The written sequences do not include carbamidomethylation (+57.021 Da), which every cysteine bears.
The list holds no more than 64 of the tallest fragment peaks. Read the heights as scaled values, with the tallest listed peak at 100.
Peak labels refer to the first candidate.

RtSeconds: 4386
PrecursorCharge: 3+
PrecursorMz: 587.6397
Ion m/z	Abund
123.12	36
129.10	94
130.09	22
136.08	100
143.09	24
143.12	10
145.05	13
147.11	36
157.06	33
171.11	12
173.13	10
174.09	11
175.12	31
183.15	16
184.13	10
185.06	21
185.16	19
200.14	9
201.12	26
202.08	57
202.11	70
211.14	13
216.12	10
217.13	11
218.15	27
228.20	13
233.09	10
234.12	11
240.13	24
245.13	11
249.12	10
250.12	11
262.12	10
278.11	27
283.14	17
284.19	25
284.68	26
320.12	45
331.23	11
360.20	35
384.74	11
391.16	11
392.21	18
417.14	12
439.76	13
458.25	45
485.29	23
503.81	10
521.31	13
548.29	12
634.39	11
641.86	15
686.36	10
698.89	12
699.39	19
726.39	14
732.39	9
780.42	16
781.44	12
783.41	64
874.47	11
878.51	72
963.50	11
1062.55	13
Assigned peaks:
- 147.11: y1
- 218.15: y2
- 331.23: y3
- 521.31: y4
- 634.39: y5
- 878.51: y7
- 439.76: y7++
- 503.81: y8++
- 641.86: y10++
- 698.89: y11++
- 780.42: y12++
- 202.08: b2
- 129.10: y1-H2O
- 130.09: y1-NH3
- 200.14: y2-H2O
- 201.12: y2-NH3
- 185.06: b2-NH3
- 174.09: a2
- 391.16: NFE internal
- 548.29: PFLW(+3.99) internal
- 136.08: imm. Y
- 699.39: y11++ iso1
Proposed peptides:
1) SNYNFEKPFLW(+3.99)LAK (0.90)
Modifications: oxidation to kynurenine on W11; Chemical formula: C85H121N19O22; Error: +2.2 ppm; Explained intensity: 42%; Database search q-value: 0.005; From protein: GTP-binding nuclear protein (RAN, D7G7A6); Location: 150-163; Precursor neutral mass: 1759.897 Da; Residues the ladder does not order: S1-N2, F5-E6, P8-F9

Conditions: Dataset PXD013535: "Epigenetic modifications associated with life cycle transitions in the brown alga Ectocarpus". This one is from Ectocarpus siliculosus. Sample conditions: strain: Ec32; material: histones from isolated nuclei; extract: acid-extracted histones, SDS-PAGE gel band, protease digest. The protease here was trypsin. Mass spectrometer: Q Exactive HF-X. Fragmentation method: HCD.